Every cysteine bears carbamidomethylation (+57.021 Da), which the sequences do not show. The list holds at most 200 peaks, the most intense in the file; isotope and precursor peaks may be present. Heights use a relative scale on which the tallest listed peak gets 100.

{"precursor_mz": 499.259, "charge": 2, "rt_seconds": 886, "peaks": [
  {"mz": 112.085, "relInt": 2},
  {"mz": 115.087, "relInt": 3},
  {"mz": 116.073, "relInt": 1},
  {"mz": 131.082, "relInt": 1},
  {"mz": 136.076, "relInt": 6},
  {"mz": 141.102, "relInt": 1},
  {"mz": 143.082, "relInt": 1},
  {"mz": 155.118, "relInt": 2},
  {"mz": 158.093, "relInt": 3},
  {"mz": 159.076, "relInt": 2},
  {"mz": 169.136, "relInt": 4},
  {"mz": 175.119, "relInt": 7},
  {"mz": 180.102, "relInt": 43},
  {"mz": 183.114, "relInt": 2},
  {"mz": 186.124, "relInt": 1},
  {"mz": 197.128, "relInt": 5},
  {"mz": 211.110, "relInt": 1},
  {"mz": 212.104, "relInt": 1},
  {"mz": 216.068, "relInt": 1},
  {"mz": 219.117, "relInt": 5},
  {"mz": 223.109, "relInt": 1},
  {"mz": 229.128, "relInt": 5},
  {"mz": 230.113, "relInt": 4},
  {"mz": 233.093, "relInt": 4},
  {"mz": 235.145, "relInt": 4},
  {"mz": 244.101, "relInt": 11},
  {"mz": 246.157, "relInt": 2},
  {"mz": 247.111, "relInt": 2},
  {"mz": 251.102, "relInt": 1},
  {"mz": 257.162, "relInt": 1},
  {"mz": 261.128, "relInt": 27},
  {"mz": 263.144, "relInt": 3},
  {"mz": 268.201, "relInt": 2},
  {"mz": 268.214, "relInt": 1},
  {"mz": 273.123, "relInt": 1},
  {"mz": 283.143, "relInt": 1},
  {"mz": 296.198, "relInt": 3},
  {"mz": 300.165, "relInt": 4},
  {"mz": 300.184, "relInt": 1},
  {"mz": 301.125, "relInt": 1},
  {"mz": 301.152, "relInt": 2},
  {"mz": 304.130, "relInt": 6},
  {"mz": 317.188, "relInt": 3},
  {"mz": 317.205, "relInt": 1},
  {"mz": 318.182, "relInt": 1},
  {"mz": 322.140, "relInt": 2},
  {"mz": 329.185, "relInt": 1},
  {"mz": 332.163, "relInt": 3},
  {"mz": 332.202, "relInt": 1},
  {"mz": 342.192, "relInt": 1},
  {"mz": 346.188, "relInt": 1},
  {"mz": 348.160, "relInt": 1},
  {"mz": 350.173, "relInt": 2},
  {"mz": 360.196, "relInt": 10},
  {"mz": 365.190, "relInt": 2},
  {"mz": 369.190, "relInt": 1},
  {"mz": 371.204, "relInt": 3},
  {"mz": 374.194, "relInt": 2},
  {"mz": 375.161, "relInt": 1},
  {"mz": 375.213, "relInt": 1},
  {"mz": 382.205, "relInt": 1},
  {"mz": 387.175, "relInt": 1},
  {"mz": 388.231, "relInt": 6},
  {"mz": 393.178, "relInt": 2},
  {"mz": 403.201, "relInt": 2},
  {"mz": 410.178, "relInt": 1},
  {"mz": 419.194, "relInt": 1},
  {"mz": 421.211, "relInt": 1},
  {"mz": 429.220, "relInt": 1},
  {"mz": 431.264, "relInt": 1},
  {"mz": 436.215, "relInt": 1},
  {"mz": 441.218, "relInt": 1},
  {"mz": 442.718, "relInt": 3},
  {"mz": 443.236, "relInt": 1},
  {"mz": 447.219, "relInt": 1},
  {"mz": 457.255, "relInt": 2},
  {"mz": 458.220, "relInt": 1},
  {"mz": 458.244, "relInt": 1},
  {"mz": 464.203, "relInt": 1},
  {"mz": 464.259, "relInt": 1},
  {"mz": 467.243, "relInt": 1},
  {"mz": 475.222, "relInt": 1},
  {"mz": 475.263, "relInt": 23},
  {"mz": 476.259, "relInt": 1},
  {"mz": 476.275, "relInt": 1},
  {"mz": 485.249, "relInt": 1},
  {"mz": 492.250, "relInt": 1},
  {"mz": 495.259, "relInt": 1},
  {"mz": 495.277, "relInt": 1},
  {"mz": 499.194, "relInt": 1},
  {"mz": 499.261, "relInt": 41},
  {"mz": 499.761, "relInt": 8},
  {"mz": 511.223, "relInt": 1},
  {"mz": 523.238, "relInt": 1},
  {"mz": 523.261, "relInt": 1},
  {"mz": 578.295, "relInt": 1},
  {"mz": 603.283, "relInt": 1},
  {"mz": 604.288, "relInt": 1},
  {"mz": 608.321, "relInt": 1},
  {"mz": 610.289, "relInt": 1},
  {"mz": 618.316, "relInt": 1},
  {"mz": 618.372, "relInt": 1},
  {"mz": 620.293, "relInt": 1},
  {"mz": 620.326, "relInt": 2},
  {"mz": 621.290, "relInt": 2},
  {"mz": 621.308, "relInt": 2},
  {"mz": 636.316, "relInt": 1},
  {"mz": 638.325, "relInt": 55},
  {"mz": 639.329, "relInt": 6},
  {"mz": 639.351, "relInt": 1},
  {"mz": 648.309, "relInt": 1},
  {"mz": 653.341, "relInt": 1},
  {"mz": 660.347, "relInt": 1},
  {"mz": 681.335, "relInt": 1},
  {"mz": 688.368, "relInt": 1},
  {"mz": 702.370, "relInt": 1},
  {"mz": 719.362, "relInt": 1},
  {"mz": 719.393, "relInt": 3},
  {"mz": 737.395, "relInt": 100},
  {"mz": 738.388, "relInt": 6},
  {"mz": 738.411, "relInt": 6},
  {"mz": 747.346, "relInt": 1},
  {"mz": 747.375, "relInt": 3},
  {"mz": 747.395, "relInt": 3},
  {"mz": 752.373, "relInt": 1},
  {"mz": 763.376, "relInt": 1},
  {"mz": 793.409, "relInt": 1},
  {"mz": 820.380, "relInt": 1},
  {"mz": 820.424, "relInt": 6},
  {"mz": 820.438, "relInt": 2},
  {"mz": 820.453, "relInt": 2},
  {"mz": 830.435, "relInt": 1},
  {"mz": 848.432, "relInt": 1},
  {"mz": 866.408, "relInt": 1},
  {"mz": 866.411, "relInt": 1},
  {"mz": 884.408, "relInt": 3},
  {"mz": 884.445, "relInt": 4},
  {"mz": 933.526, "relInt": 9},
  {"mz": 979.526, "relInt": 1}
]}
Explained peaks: 737.395 = y7; 638.325 = y6; 499.261 = p++; 261.128 = b2; 475.263 = y5; 360.196 = b3; 499.761 = p++ M+1; 175.119 = y1; 388.231 = y4; 639.329 = y6 M+1; 136.076 = imm. Y; 304.130 = int(YSA-H2O); 219.117 = int(M[Oxidation]V-CO); 229.128 = y2-NH3; 197.128 = b2-CH4SO; 230.113 = int(SAA); 233.093 = int(YS-H2O); 300.165 = y3-NH3; 332.163 = int(VYS-H2O); 158.093 = y1-NH3; 115.087 = int(AA-CO); 371.204 = y4-NH3; 442.718 = y8++; 296.198 = b3-CH4SO; 350.173 = int(VYS); 322.140 = int(YSA); 246.157 = y2; 820.438 = y8-CH4SO; 247.111 = int(M[Oxidation]V); 393.178 = int(YSAA); 301.152 = int(SAAA); 159.076 = int(SA); 457.255 = y5-H2O; 410.178 = int(M[Oxidation]VY); 251.102 = int(YS); 523.261 = b4; 223.109 = int(YS-CO); 421.211 = int(VYSA); 212.104 = int(SAA-H2O); 143.082 = int(AA); 332.202 = a3; 131.082 = int(SA-CO); 688.368 = b7-CH4SO; 610.289 = b5; 752.373 = b7; 681.335 = b6
Hits:
1. LM[Oxidation]VYSAAAR, 99%
Modifications: oxidation on M2
Molecular formula: C43H72N12O13S
Calculated mass: 996.5063 Da
Intensity explained: 67%
Backbone bonds with an ion: 8 of 8
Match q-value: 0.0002
Precursor neutral mass: 996.503 Da

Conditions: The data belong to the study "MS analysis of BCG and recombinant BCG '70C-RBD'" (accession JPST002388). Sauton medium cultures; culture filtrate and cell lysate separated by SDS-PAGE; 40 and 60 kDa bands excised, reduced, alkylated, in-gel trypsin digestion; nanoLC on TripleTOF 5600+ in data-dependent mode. Conditions of this sample: organism: Mycobacterium bovis BCG; medium: Sauton medium; extract: SDS-PAGE gel band, in-gel trypsin digest. Proteins were digested with trypsin. Spectra from TripleTOF 5600.